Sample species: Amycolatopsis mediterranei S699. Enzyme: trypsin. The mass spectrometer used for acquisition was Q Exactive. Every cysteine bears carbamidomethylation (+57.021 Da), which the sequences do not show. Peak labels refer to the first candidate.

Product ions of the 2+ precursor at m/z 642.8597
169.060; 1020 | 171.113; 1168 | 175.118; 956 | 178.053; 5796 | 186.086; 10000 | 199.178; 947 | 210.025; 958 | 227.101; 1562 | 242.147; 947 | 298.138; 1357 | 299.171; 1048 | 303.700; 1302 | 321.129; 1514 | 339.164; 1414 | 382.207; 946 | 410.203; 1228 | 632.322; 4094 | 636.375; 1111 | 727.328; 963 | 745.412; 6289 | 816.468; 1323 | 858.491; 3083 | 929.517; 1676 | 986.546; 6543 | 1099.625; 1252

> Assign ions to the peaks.
* 632.322 = y6+
* 745.412 = y7+ +L
* 858.491 = y8+ +L
* 929.517 = y9+ +A
* 986.546 = y10+ +G
* 1099.625 = y11+ +I
* 186.086 = b2+ +AN
* 299.171 = b3+ +I
* 169.060 = b2-NH3+
* 339.164 = b4-NH3+
* 410.203 = b5-NH3+
* 636.375 = b7-NH3+
* 171.113 = internal IG
* 242.147 = internal IGA

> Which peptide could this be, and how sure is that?
1) ANIGALLGEAVEK, 99%

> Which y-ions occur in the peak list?
y6, y7, y8, y9, y10 and y11.

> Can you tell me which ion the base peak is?
m/z 186.086 represents b2+, namely the first 2 residues (AN), charge 1+.

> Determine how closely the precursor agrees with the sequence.
Calc. m/z 642.8615, error -2.9 ppm.